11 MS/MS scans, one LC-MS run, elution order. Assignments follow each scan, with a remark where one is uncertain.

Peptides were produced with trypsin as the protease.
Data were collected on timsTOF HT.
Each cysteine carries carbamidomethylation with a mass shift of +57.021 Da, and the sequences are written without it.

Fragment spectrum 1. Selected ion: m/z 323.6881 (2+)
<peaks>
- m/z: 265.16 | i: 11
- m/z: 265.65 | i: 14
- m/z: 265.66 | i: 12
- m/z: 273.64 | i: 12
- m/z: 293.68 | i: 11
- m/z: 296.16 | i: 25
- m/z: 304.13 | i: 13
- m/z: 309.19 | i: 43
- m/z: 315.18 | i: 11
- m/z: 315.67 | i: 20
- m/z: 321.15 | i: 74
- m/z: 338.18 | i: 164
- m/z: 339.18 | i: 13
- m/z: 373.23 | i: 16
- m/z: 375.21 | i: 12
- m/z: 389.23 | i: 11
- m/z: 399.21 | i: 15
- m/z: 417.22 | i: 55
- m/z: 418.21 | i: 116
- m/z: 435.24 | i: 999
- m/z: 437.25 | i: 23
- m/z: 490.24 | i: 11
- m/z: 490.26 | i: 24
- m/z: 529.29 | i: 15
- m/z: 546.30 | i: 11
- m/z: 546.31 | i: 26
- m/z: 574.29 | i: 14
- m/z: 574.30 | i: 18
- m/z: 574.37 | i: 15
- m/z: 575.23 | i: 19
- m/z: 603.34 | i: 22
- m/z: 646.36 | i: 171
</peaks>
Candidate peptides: no reliable match
Observed mass: 645.362 Da

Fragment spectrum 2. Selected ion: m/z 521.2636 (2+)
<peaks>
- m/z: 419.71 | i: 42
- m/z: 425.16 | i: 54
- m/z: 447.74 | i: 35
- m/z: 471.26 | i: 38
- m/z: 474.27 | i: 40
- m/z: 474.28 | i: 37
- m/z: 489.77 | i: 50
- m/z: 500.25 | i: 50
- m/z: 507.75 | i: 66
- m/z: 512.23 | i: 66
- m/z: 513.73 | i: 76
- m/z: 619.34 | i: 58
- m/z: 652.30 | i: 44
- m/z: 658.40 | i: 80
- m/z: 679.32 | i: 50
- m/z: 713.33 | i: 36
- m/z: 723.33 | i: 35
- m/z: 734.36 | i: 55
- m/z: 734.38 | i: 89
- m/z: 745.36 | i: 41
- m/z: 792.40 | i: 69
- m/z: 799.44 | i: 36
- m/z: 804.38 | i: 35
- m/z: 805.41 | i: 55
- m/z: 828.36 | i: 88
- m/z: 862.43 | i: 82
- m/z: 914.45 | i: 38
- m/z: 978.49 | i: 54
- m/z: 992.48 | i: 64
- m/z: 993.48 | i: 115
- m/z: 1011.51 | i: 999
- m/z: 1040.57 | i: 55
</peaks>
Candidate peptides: no confident match
Observed mass: 1040.513 Da

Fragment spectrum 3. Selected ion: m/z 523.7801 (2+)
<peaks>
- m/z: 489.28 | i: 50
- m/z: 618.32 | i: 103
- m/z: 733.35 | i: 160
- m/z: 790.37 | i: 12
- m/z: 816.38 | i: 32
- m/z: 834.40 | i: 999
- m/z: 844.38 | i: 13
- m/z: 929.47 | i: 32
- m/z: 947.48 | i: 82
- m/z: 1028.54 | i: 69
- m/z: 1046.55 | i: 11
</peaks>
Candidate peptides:
1) VLEESRDAK [80%]
Observed mass: 1045.546 Da
Fragment matches:
489.28: y4
834.40: y7 +EES
947.48: y8 +L
816.38: y7-H2O
929.47: y8-H2O
1046.55: p

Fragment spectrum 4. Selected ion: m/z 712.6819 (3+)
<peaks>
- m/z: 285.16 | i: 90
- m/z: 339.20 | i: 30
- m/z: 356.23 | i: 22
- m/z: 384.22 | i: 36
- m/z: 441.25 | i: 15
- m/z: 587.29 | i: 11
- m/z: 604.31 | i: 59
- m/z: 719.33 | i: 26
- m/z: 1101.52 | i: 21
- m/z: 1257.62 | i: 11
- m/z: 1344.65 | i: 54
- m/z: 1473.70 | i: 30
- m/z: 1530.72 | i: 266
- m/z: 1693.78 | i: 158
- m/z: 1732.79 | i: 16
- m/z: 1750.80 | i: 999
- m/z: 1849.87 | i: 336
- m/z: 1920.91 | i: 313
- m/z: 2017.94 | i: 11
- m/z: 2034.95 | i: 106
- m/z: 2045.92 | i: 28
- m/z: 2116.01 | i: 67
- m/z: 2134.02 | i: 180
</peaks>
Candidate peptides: unassigned
Observed mass: 2135.024 Da

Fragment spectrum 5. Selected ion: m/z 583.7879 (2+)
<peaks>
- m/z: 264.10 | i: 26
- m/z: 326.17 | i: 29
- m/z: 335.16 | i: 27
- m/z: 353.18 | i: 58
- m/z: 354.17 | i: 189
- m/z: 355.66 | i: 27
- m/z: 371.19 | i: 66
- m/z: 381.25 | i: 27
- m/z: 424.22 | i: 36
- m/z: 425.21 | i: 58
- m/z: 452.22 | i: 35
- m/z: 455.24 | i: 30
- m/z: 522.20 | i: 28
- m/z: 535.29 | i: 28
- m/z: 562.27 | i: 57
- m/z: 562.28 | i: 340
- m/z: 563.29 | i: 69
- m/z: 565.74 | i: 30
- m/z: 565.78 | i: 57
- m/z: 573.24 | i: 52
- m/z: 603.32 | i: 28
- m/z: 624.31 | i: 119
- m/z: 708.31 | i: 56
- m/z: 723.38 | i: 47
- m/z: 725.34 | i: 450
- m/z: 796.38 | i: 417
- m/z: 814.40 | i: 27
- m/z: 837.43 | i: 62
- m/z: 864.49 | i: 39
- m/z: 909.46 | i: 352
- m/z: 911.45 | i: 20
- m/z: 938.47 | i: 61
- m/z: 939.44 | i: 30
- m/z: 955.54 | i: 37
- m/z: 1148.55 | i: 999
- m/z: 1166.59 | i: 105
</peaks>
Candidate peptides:
1) QELAYNLCR [90%]
Mass error: +5.4 ppm; Cleavages seen: 4 of 8; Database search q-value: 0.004; Observed mass: 1165.561 Da
Fragment matches:
562.28: y4
725.34: y5 +Y
796.38: y6 +A
909.46: y7 +L
455.24: y7(2+)
371.19: b3 +QEL
708.31: y5-NH3
353.18: b3-H2O
354.17: b3-NH3
424.22: b4-H2O
425.21: b4-NH3
814.40: b7-H2O

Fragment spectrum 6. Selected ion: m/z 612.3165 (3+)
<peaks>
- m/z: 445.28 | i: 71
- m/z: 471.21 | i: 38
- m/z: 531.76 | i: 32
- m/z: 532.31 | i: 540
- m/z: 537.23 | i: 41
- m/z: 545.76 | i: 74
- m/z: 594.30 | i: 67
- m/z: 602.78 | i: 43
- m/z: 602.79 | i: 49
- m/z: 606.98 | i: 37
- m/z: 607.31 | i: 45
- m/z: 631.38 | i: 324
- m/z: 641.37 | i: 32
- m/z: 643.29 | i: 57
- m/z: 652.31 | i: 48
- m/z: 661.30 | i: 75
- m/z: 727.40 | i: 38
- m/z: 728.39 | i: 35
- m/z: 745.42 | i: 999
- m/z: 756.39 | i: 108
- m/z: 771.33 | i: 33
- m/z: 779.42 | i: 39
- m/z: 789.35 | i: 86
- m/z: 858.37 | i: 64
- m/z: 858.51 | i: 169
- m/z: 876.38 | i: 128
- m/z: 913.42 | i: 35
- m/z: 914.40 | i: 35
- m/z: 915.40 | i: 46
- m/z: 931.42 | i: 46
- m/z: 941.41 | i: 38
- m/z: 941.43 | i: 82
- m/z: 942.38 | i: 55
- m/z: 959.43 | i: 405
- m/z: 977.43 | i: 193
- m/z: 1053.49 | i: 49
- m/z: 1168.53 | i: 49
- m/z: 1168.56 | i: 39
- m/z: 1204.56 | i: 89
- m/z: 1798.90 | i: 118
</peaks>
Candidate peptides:
1) MVGNEFEVALNGASIRK [50%]
Observed mass: 1833.928 Da
Fragment matches:
631.38: y6
745.42: y7 +N
858.51: y8 +L
977.43: b9
1204.56: b11 +LN
727.40: y7-H2O
728.39: y7-NH3
959.43: b9-H2O

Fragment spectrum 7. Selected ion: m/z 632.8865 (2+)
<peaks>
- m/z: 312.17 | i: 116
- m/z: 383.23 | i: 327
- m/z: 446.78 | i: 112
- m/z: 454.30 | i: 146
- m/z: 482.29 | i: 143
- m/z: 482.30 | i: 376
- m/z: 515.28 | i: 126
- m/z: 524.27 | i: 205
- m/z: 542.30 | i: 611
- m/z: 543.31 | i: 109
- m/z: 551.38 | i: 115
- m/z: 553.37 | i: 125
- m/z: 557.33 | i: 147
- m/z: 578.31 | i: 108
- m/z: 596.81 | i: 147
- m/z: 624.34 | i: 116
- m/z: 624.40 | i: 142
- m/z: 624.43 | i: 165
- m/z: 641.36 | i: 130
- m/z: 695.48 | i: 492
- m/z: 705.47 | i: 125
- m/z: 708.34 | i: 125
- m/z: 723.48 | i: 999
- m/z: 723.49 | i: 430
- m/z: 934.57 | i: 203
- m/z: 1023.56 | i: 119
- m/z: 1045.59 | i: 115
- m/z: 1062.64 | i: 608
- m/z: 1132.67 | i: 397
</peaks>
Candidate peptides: no peptide assigned
Observed mass: 1263.758 Da

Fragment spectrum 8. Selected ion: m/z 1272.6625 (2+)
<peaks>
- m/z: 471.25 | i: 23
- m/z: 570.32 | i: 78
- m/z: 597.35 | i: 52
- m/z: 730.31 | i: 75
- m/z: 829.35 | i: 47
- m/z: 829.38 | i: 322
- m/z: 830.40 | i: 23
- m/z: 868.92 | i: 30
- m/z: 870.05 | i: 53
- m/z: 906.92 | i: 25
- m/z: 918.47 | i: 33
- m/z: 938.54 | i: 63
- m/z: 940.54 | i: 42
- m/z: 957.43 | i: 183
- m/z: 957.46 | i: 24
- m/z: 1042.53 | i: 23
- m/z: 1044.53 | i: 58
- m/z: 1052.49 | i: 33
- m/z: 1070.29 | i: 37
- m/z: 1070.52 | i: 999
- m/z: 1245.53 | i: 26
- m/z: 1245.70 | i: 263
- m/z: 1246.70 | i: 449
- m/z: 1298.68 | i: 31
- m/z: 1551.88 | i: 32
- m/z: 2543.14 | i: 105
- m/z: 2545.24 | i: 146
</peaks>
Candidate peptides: not identified
Observed mass: 2543.310 Da

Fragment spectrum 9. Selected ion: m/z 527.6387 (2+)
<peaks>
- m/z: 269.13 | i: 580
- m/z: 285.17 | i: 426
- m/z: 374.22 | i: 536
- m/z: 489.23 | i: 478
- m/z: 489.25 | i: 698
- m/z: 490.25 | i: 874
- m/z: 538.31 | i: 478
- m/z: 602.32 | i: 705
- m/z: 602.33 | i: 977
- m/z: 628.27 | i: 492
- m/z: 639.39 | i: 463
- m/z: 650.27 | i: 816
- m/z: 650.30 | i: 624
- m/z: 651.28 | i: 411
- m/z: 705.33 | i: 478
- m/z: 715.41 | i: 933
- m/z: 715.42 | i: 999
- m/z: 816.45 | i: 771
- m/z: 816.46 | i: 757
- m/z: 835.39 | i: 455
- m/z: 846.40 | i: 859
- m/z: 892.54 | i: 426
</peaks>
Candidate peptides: unknown
Observed mass: 1053.263 Da

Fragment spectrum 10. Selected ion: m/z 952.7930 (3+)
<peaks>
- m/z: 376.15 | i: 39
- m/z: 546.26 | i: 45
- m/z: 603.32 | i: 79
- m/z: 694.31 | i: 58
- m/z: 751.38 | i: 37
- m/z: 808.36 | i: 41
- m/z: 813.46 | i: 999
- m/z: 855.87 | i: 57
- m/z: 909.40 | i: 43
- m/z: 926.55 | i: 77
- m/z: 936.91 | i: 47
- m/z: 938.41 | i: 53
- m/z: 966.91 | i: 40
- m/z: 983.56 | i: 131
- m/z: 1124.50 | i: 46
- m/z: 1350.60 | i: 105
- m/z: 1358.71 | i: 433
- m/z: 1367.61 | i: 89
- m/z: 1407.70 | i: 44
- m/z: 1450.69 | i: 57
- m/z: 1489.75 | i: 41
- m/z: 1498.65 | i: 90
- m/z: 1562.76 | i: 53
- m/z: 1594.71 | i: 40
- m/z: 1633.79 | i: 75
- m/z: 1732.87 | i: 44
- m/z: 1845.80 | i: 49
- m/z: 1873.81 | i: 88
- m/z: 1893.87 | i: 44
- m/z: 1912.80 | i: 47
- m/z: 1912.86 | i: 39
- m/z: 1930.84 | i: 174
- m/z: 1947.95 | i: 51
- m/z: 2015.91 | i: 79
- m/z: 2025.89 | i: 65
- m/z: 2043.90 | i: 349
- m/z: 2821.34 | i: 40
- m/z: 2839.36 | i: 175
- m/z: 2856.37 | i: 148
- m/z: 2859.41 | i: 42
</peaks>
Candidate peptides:
1) ATLSYYHLSTDDMPDYGLPLTNVNR [90%]
Mass error: +4.7 ppm; Cleavages seen: 7 of 24; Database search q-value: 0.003; Observed mass: 2855.357 Da
Fragment matches:
603.32: y5
813.46: y7 +PL
926.55: y8 +L
983.56: y9 +G
1358.71: y12 +PDY
1489.75: y13 +M
1367.61: b12
1498.65: b13 +M
855.87: b15(2+) +PD
1873.81: b16 +Y
1930.84: b17 +G
2043.90: b18 +L
1912.80: b17-H2O
2025.89: b18-H2O
1845.80: a16
2015.91: a18
2856.37: p
Further peaks fit a co-eluting peptide: FTFAQGVDANNNAVIAVNTTNPDGSYR/3 at m/z 952.79, with y6 694.31, b7 751.38, y7 808.36, y8 909.40, y10 1124.50, b13 1350.60, y13 1407.70, b15 1562.76, b16 1633.79, b17 1732.87, b19 1947.95

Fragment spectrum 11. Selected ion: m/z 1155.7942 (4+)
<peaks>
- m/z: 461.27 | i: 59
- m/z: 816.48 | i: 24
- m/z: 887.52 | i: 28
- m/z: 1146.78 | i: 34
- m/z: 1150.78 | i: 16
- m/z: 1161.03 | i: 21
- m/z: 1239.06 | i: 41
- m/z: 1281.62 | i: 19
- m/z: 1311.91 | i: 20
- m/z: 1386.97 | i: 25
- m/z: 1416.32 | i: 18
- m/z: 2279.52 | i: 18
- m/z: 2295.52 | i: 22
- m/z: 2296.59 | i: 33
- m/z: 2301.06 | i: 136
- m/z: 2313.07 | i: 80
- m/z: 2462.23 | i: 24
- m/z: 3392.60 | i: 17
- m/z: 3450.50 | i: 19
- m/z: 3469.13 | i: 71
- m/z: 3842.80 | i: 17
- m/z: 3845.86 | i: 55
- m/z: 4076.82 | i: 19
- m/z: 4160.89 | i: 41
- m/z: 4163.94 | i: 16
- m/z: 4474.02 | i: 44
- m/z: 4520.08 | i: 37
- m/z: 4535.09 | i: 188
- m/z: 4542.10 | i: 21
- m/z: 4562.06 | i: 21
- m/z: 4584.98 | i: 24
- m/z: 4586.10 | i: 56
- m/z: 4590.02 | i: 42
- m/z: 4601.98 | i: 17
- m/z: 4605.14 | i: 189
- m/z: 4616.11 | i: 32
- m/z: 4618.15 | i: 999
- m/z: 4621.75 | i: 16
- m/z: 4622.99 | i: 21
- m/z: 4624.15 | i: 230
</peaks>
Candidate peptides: not identified
Observed mass: 4619.148 Da